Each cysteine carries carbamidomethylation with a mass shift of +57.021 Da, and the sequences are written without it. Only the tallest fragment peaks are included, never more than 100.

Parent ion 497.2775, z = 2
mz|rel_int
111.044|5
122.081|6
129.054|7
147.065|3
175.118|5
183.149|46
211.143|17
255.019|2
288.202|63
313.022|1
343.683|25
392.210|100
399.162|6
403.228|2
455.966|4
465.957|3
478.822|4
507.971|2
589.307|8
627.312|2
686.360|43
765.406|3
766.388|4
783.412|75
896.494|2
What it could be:
1) PLPPWDIR - 99%
Modified residues: none
Error: -3.9 ppm
Explained intensity: 91%
Bonds covered: 7 of 7
Source protein: Interleukin-12 receptor subunit beta-2 (IL12RB2, Q99665)
Residues: 224-231
Order not fixed by the main ion series: none
Matched peaks: 175.12: y1 +R; 288.20: y2 +I; 403.23: y3 +D; 589.31: y4 +W; 686.36: y5 +P; 343.68: y5++; 783.41: y6 +P; 392.21: y6++; 896.49: y7 +L; 211.14: b2 +PL; 765.41: y6-H2O; 766.39: y6-NH3; 183.15: a2; 399.16: int(PWD)

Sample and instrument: Organism(s): Homo sapiens. Digested with trypsin. Fragmentation: HCD.